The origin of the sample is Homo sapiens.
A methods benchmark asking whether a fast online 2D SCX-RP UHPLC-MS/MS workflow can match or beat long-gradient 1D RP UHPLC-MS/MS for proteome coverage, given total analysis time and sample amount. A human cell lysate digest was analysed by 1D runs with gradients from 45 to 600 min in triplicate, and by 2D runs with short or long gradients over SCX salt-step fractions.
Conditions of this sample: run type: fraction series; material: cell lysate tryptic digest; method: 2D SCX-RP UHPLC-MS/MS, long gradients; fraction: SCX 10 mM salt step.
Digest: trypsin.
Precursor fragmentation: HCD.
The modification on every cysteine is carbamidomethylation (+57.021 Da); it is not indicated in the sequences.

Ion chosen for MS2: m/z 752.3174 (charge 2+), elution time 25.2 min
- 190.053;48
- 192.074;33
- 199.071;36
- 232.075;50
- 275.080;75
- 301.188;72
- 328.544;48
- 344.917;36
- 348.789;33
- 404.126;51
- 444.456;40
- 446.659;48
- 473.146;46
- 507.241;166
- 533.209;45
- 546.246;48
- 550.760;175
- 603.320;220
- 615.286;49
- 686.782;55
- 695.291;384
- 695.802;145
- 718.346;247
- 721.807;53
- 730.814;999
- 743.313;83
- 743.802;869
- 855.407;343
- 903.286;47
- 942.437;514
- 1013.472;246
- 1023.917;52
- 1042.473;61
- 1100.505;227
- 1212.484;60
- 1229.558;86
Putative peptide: [Carbamyl]-ACESASHDNQSVR
Reliability: 0.99
Modifications: carbamylation on the N-terminus
Matched intensity: 65%
Backbone bonds with an ion: 8 of 12
Protein match: tRNA methyltransferase 10 homolog A (TRMT10A, Q8TBZ6)
Residues: 284-296
Species: Homo sapiens
Observed mass: 1502.620 Da
Fragment annotation:
m/z 603.320: y(5)
m/z 718.346: y(6)
m/z 855.407: y(7)
m/z 942.437: y(8)
m/z 1013.472: y(9)
m/z 507.241: y(9)++
m/z 1100.505: y(10)
m/z 550.760: y(10)++
m/z 1229.558: y(11)
m/z 695.291: y(12)++
m/z 275.080: b(2)
m/z 404.126: b(3)
m/z 686.782: y(12)-NH3++
m/z 473.146: b(4)-H2O
m/z 743.313: precursor-H2O++
m/z 743.802: precursor-NH3++